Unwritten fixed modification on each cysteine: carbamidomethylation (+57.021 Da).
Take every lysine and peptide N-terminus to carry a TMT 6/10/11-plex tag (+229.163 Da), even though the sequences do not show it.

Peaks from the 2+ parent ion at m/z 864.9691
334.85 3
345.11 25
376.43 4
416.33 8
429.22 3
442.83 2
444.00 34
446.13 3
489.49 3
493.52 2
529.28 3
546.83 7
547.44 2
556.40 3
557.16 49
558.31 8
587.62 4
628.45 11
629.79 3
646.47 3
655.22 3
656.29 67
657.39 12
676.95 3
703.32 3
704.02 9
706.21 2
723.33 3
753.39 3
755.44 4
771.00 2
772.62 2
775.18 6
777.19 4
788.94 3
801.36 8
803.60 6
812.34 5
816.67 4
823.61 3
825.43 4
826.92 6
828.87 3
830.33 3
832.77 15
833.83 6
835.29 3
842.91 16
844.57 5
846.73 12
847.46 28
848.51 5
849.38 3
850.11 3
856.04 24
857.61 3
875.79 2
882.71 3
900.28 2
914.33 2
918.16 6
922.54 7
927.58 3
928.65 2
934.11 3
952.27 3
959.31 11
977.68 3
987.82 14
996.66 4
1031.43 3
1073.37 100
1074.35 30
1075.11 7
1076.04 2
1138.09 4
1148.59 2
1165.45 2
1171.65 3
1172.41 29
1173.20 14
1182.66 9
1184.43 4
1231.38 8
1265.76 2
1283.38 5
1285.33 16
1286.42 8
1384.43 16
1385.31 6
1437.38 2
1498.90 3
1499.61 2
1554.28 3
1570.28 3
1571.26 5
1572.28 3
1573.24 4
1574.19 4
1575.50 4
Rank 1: DVIVPENGETIGTR [secure]
Calculated mass: 1727.9257 Da
Error: -1.2 ppm
Intensity explained: 61%
Bonds covered: 8 of 13
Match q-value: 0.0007
Protein's organism: Mus musculus
Observed mass: 1727.924 Da
What each peak is: 446.13: y_4; 847.46: y_8; 1073.37: y_10; 1172.41: y_11; 1285.33: y_12; 1384.43: y_13; 345.11: b_1; 444.00: b_2; 557.16: b_3; 656.29: b_4; 753.39: b_5; 1182.66: b_9; 1283.38: b_10; 830.33: y_8-NH3; 959.31: y_9-NH3; 1165.45: b_9-NH3; 416.33: a_2; 628.45: a_4; 856.04: parent-H2O^2; 558.31: b_3 M+1; 657.39: b_4 M+1; 848.51: y_8 M+1; 1074.35: y_10 M+1; 1286.42: y_12 M+1; 1385.31: y_13 M+1

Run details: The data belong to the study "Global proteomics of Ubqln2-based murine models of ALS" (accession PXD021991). The study covers Homo sapiens and Mus musculus. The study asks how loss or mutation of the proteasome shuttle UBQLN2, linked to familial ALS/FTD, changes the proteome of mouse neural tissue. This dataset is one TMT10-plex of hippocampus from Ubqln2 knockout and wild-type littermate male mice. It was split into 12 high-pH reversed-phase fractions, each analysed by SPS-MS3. Protein digestion was performed with trypsin. Which fragmentation method? CID. The fragment scans are low resolution (about ±0.5 m/z).